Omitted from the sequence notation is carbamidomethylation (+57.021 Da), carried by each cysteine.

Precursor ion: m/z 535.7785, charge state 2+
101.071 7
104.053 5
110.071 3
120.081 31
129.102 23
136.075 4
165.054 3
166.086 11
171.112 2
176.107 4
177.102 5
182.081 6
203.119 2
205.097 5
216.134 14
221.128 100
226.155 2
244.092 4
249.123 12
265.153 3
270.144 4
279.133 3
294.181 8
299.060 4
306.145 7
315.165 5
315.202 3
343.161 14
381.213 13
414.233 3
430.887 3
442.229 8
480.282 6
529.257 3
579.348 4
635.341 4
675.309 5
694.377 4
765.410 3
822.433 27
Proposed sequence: TFGADVVSKF
P(correct): 0.99
Mods: none | Molecular formula: C50H75N11O15 | Monoisotopic mass: 1069.5444 Da | Share of listed intensity explained: 72% | Measured neutral mass: 1069.542 Da
Peak assignments:
101.071 7 ?
104.053 5 ?
110.071 3 ?
120.081 31 immonium F
129.102 23 ?
136.075 4 ?
165.054 3 ?
166.086 11 y1+
171.112 2 ?
176.107 4 ?
177.102 5 int(FG-CO)
182.081 6 ?
203.119 2 ?
205.097 5 int(FG)
216.134 14 int(SK)
221.128 100 a2+
226.155 2 ?
244.092 4 int(GAD)
249.123 12 b2+
265.153 3 ?
270.144 4 ?
279.133 3 ?
294.181 8 y2+
299.060 4 ?
306.145 7 b3+
315.165 5 ?
315.202 3 int(VSK)
343.161 14 int(GADV)
381.213 13 y3+
414.233 3 ?
430.887 3 ?
442.229 8 ?
480.282 6 y4+
529.257 3 ?
579.348 4 y5+
635.341 4 ?
675.309 5 ?
694.377 4 y6+
765.410 3 y7+
822.433 27 y8+

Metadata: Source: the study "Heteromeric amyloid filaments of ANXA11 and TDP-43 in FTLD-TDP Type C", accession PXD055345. The analysed material came from Homo sapiens. Sarkosyl-insoluble filaments were extracted from cortex of individuals with FTLD-TDP Type C and analysed by chymotryptic peptide mass spectrometry. The aim was to identify the proteins that make up the filaments, including ANXA11 together with TDP-43. Runs are STAGE-tip peptide fractions from two individuals. Conditions of this sample: material: prefrontal cortex, sarkosyl-insoluble filament extract; clinical group: FTLD-TDP type C; extract: sarkosyl-insoluble, chymotrypsin digest; fraction: 4. The protease used was chymotrypsin. Tandem mass spectra were obtained on Q Exactive Plus by means of HCD fragmentation.